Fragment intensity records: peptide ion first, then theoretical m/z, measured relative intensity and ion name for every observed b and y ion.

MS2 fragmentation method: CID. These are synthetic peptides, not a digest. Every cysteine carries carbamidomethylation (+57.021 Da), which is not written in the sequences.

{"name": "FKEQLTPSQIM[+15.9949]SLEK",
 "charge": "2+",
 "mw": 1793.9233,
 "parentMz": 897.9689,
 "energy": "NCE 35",
 "ms2": [[1648.825, 20, "b(14)"], [1519.767, 140, "y(13)"], [1390.725, 50, "y(12)"], [1319.666, 30, "b(11)"], [1262.666, 120, "y(11)"], [1172.631, 40, "b(10)"], [1149.582, 470, "y(10)"], [1059.547, 30, "b(9)"], [1048.534, 999, "y(9)"], [951.482, 30, "y(8)"], [931.488, 10, "b(8)"], [864.450, 20, "y(7)"], [844.456, 20, "b(7)"], [824.916, 50, "b(14)^2"], [747.404, 310, "b(6)"], [736.391, 40, "y(6)"], [703.853, 10, "b(12)^2"], [646.356, 100, "b(5)"], [623.307, 40, "y(5)"], [533.272, 20, "b(4)"], [476.271, 30, "y(4)"], [405.213, 40, "b(3)"], [389.239, 20, "y(3)"], [276.155, 30, "y(2)"]]}

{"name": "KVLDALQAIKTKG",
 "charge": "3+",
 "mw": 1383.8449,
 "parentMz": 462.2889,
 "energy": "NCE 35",
 "ms2": [[1044.605, 22, "y(10)"], [952.583, 22, "b(9)"], [858.541, 22, "y(8)"], [839.499, 54, "b(8)"], [768.461, 65, "b(7)"], [745.457, 152, "y(7)"], [655.414, 43, "b(12)^2"], [640.403, 261, "b(6)"], [628.882, 999, "y(12)^2"], [617.398, 510, "y(6)"], [591.366, 76, "b(11)^2"], [579.348, 999, "y(11)^2"], [546.361, 261, "y(5)"], [527.319, 315, "b(5)"], [522.806, 282, "y(10)^2"], [465.293, 54, "y(9)^2"], [456.282, 261, "b(4)"], [433.277, 206, "y(4)"], [429.774, 54, "y(8)^2"], [420.253, 43, "b(8)^2"], [384.734, 54, "b(7)^2"], [373.232, 119, "y(7)^2"], [341.255, 33, "b(3)"], [320.705, 54, "b(6)^2"], [309.203, 98, "y(6)^2"], [305.182, 87, "y(3)"], [273.684, 43, "y(5)^2"], [228.644, 11, "b(4)^2"], [228.171, 33, "b(2)"], [204.134, 22, "y(2)"]]}

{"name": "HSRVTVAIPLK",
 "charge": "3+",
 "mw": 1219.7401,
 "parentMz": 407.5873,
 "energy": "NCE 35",
 "ms2": [[864.505, 226, "b(8)"], [751.421, 71, "b(7)"], [680.384, 12, "b(6)"], [640.439, 24, "y(6)"], [581.315, 12, "b(5)"], [542.348, 404, "y(10)^2"], [541.371, 59, "y(5)"], [537.825, 309, "b(10)^2"], [498.832, 36, "y(9)^2"], [481.283, 773, "b(9)^2"], [480.268, 12, "b(4)"], [470.334, 24, "y(4)"], [432.756, 999, "b(8)^2"], [381.199, 24, "b(3)"], [376.214, 297, "b(7)^2"], [357.250, 202, "y(3)"], [340.696, 48, "b(6)^2"], [320.723, 36, "y(6)^2"], [291.161, 36, "b(5)^2"], [260.197, 36, "y(2)"], [191.103, 36, "b(3)^2"], [147.113, 238, "y(1)"], [130.602, 155, "y(2)^2"]]}

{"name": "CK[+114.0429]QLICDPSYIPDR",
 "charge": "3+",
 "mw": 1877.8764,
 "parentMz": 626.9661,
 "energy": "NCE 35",
 "ms2": [[1122.488, 80, "y(9)"], [1032.460, 360, "b(7)"], [962.458, 170, "y(8)"], [917.433, 140, "b(6)"], [859.930, 10, "y(13)^2"], [852.890, 30, "b(13)^2"], [847.431, 509, "y(7)"], [795.376, 30, "b(12)^2"], [757.403, 480, "b(5)"], [750.378, 180, "y(6)"], [746.850, 260, "b(11)^2"], [738.861, 200, "y(12)^2"], [690.308, 260, "b(10)^2"], [674.832, 40, "y(11)^2"], [663.346, 220, "y(5)"], [644.318, 120, "b(4)"], [618.290, 140, "y(10)^2"], [608.776, 200, "b(9)^2"], [565.260, 90, "b(8)^2"], [561.748, 410, "y(9)^2"], [531.234, 50, "b(3)"], [516.734, 400, "b(7)^2"], [500.283, 290, "y(4)"], [481.733, 240, "y(8)^2"], [459.220, 180, "b(6)^2"], [424.219, 999, "y(7)^2"], [403.176, 60, "b(2)"], [387.199, 559, "y(3)"], [379.205, 80, "b(5)^2"], [375.693, 20, "y(6)^2"]]}

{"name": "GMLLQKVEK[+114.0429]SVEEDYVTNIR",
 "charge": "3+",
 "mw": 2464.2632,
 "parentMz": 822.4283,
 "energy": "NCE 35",
 "ms2": [[1327.740, 20, "b(11)"], [1324.638, 60, "y(11)"], [1237.606, 50, "y(10)"], [1228.672, 40, "b(10)"], [1204.628, 10, "y(19)^2"], [1146.083, 120, "b(19)^2"], [1141.640, 70, "b(9)"], [1138.537, 579, "y(9)"], [1089.541, 70, "b(18)^2"], [1082.566, 100, "y(17)^2"], [1032.520, 120, "b(17)^2"], [1026.024, 120, "y(16)^2"], [1009.495, 330, "y(8)"], [981.996, 230, "b(16)^2"], [961.995, 110, "y(15)^2"], [932.461, 160, "b(15)^2"], [899.502, 210, "b(8)"], [897.947, 70, "y(14)^2"], [880.452, 260, "y(7)"], [850.930, 160, "b(14)^2"], [848.413, 20, "y(13)^2"], [793.416, 230, "b(13)^2"], [783.892, 120, "y(12)^2"], [770.459, 110, "b(7)"], [765.425, 999, "y(6)"], [728.895, 180, "b(12)^2"], [671.391, 70, "b(6)"], [664.374, 210, "b(11)^2"], [662.823, 10, "y(11)^2"], [619.307, 30, "y(10)^2"], [614.840, 50, "b(10)^2"], [602.362, 300, "y(5)"], [571.324, 80, "b(9)^2"], [569.772, 30, "y(9)^2"], [543.296, 90, "b(5)"], [505.251, 20, "y(8)^2"], [503.294, 330, "y(4)"], [450.255, 20, "b(8)^2"], [440.730, 30, "y(7)^2"], [415.237, 70, "b(4)"], [402.246, 100, "y(3)"], [383.216, 20, "y(6)^2"], [302.153, 80, "b(3)"], [288.203, 30, "y(2)"]]}

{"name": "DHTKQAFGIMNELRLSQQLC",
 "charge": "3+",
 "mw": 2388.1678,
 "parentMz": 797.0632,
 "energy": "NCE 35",
 "ms2": [[1260.636, 10, "y(10)"], [1146.594, 20, "y(9)"], [1129.546, 10, "b(10)"], [1106.071, 999, "b(19)^2"], [1069.048, 10, "y(18)^2"], [1049.529, 689, "b(18)^2"], [1018.524, 30, "y(17)^2"], [1017.551, 30, "y(8)"], [998.505, 20, "b(9)"], [985.499, 420, "b(17)^2"], [954.477, 20, "y(16)^2"], [921.470, 280, "b(16)^2"], [904.467, 70, "y(7)"], [890.448, 20, "y(15)^2"], [885.421, 20, "b(8)"], [877.954, 220, "b(15)^2"], [854.929, 20, "y(14)^2"], [828.400, 20, "b(7)"], [821.412, 150, "b(14)^2"], [781.395, 20, "y(13)^2"], [752.884, 120, "y(12)^2"], [748.366, 70, "y(6)"], [743.361, 130, "b(13)^2"], [696.342, 20, "y(11)^2"], [686.819, 40, "b(12)^2"], [681.331, 20, "b(6)"], [635.282, 40, "y(5)"], [622.298, 20, "b(11)^2"], [565.277, 40, "b(10)^2"], [548.250, 50, "y(4)"], [499.756, 10, "b(9)^2"], [420.191, 40, "y(3)"], [292.133, 60, "y(2)"]]}

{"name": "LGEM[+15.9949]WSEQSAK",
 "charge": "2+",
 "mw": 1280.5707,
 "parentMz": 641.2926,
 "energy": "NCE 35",
 "ms2": [[1168.494, 141, "y(10)"], [1135.472, 98, "b(10)"], [1111.472, 56, "y(9)"], [1064.435, 42, "b(9)"], [982.430, 380, "y(8)"], [977.403, 113, "b(8)"], [849.345, 98, "b(7)"], [835.394, 985, "y(7)"], [720.302, 98, "b(6)"], [649.315, 718, "y(6)"], [633.270, 999, "b(5)"], [584.751, 211, "y(10)^2"], [562.283, 267, "y(5)"], [556.240, 239, "y(9)^2"], [491.719, 183, "y(8)^2"], [447.191, 295, "b(4)"], [433.241, 253, "y(4)"], [418.201, 28, "y(7)^2"], [305.182, 197, "y(3)"], [300.155, 98, "b(3)"], [218.150, 56, "y(2)"]]}

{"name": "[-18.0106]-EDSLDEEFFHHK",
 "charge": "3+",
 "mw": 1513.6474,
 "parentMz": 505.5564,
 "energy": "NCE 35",
 "ms2": [[644.801, 170, "y(10)^2"], [601.285, 140, "y(9)^2"], [544.743, 999, "y(8)^2"], [542.209, 30, "b(5)"], [487.230, 230, "y(7)^2"], [427.182, 40, "b(4)"], [422.709, 50, "y(6)^2"], [358.187, 20, "y(5)^2"], [314.098, 30, "b(3)"], [284.172, 10, "y(2)"], [227.066, 20, "b(2)"]]}

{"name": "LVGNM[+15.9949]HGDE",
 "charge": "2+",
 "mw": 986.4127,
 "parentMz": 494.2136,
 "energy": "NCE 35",
 "ms2": [[874.336, 40, "y(8)"], [840.367, 50, "b(8)"], [775.268, 999, "y(7)"], [725.340, 10, "b(7)"], [718.246, 30, "y(6)"], [668.318, 60, "b(6)"], [604.203, 50, "y(5)"], [457.168, 30, "y(4)"], [437.672, 90, "y(8)^2"], [420.687, 140, "b(8)^2"], [388.137, 70, "y(7)^2"], [384.224, 10, "b(4)"], [270.181, 10, "b(3)"], [213.160, 190, "b(2)"]]}

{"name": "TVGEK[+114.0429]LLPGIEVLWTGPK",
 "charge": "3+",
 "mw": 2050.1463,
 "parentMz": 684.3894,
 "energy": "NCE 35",
 "ms2": [[1251.694, 10, "b(11)"], [1196.667, 120, "y(11)"], [1122.652, 40, "b(10)"], [1099.615, 20, "y(10)"], [1042.593, 20, "y(9)"], [1009.568, 30, "b(9)"], [952.546, 10, "b(8)"], [929.509, 240, "y(8)"], [926.022, 420, "y(16)^2"], [904.501, 60, "b(16)^2"], [897.512, 20, "y(15)^2"], [875.991, 190, "b(15)^2"], [855.493, 689, "b(7)"], [832.990, 70, "y(14)^2"], [825.467, 70, "b(14)^2"], [800.466, 250, "y(7)"], [742.409, 150, "b(6)"], [732.427, 120, "b(13)^2"], [711.921, 20, "y(13)^2"], [701.398, 370, "y(6)"], [675.885, 70, "b(12)^2"], [655.379, 430, "y(12)^2"], [629.325, 30, "b(5)"], [626.351, 220, "b(11)^2"], [598.837, 999, "y(11)^2"], [588.314, 639, "y(5)"], [561.830, 70, "b(10)^2"], [521.800, 20, "y(9)^2"], [505.287, 20, "b(9)^2"], [465.258, 20, "y(8)^2"], [428.250, 40, "b(7)^2"], [402.235, 120, "y(4)"], [400.737, 20, "y(7)^2"], [387.187, 20, "b(4)"], [351.203, 10, "y(6)^2"], [301.187, 130, "y(3)"], [244.166, 30, "y(2)"], [201.123, 20, "b(2)"]]}

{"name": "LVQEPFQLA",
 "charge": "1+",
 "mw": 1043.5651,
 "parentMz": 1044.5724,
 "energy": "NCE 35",
 "ms2": [[955.525, 999, "b(8)"], [842.441, 350, "b(7)"], [832.420, 190, "y(7)"], [714.382, 70, "b(6)"], [704.361, 100, "y(6)"], [575.319, 589, "y(5)"], [470.261, 30, "b(4)"]]}